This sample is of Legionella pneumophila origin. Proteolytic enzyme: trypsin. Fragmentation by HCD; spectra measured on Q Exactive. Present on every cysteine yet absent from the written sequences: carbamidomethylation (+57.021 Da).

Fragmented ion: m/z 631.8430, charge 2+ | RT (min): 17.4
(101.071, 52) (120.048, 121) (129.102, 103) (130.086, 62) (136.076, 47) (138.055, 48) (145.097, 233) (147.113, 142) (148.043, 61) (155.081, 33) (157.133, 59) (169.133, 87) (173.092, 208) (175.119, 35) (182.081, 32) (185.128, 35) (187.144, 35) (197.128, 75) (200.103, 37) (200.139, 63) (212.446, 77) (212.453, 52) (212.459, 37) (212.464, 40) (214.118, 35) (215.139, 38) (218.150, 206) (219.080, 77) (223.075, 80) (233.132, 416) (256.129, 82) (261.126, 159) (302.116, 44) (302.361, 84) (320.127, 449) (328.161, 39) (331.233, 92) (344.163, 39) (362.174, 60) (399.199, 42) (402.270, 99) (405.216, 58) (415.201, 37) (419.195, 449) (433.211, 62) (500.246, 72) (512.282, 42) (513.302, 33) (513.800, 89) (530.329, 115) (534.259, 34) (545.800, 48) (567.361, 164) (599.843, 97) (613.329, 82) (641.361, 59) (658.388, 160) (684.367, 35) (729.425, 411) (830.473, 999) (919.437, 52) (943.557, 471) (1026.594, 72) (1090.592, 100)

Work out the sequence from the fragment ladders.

Given a precursor m/z of 631.8430 and a charge of 2+, the neutral mass equals 1261.671 Da.

y series from the C-terminal end, starting value H2O + H+ (19.018):
y1 147.113: +128.095 = K
y2 218.150: +71.037 = A
y3 331.233: +113.083 = L/I
y4 402.270: +71.037 = A
y5 530.329: +128.059 = Q
y6 658.388: +128.059 = Q
y7 729.425: +71.037 = A
y8 830.473: +101.048 = T
y9 943.557: +113.084 = L/I
y10 1090.592: +147.035 = M(+15.99)
MH+ minus the last y ion: 172.09 = possibly A + T

b series, read from the N-terminus, starting from a proton (1.007):
b2 173.092: +172.085 = possibly A + T
b3 320.127: +147.035 = M(+15.99)
b4 433.211: +113.084 = L/I
b5 534.259: +101.048 = T

Combined: (172.085 Da)M[+15.9949]LTAQQALAK. These steps give only the mass of each gap. Any L could be I.

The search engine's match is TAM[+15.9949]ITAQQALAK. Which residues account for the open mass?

Gap 172.085 -> TA (172.085)
The peptide's calculated mass is 1261.670 Da.

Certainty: almost certain
What each peak is: 101.071 Imm-Q; 129.102 y(1)-H2O+; 130.086 y(1)-NH3+; 145.097 a(2)+; 147.113 y(1)+; 155.081 b(2)-H2O+; 157.133 int(AL-CO); 173.092 b(2)+; 185.128 int(AL); 187.144 int(IT-CO); 197.128 int(IT-H2O); 200.103 int(AQ); 200.139 y(2)-H2O+; 215.139 int(IT); 218.150 y(2)+; 219.080 int(AM[+15.9949]); 233.132 int(M[+15.9949]I-CO); 256.129 b(3)-CH4SO+; 261.126 int(M[+15.9949]I); 302.116 b(3)-H2O+; 320.127 b(3)+; 328.161 int(AQQ); 331.233 y(3)+; 344.163 int(M[+15.9949]IT-H2O); 362.174 int(M[+15.9949]IT); 399.199 int(AQQA); 402.270 y(4)+; 405.216 a(4)+; 415.201 b(4)-H2O+; 433.211 b(4)+; 513.302 y(5)-NH3+; 513.800 y(10)-CH4SO++; 530.329 y(5)+; 534.259 b(5)+; 545.800 y(10)++; 599.843 precursor-CH4SO++; 641.361 y(6)-NH3+; 658.388 y(6)+; 729.425 y(7)+; 830.473 y(8)+; 943.557 y(9)+; 1026.594 y(10)-CH4SO+; 1090.592 y(10)+